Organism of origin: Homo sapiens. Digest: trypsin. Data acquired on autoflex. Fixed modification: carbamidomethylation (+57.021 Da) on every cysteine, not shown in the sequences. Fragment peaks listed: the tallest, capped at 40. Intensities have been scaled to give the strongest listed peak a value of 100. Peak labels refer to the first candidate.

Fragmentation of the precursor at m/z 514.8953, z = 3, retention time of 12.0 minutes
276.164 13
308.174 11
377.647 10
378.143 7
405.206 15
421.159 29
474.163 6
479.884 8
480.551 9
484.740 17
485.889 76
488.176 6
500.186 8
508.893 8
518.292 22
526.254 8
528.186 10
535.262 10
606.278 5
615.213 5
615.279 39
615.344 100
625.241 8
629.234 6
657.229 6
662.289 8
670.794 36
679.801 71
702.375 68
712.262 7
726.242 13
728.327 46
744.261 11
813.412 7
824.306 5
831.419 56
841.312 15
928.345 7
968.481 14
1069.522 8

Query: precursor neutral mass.
Multiplying (m/z − 1.00728) by 3 gives a neutral mass of 1541.664 Da.

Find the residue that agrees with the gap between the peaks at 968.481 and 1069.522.
The difference is 101.041, which corresponds to threonine (T), residue mass 101.048.

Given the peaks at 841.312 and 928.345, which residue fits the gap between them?
Gap 87.033: serine (S), residue mass 87.032.

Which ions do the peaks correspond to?
y2 276.164; y5++ 308.174; y3 405.206; b7++ 421.159; b4 474.163; y8++ 484.740; y12+++ 485.889; internal PECT 488.176; precursor-H2O+++ 508.893; y4 518.292; y9-H2O++ 526.254; internal ECTH 528.186; y9++ 535.262; y10-H2O++ 606.278; y10++ 615.279; y5 615.344; internal PECTH 625.241; y11-H2O++ 670.794; y11++ 679.801; y6 702.375; b6 712.262; y12++ 728.327; y7-H2O 813.412; y7 831.419; b7 841.312; b8 928.345; y8 968.481; y9 1069.522

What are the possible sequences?
SPECTHESPLETR, probability 99%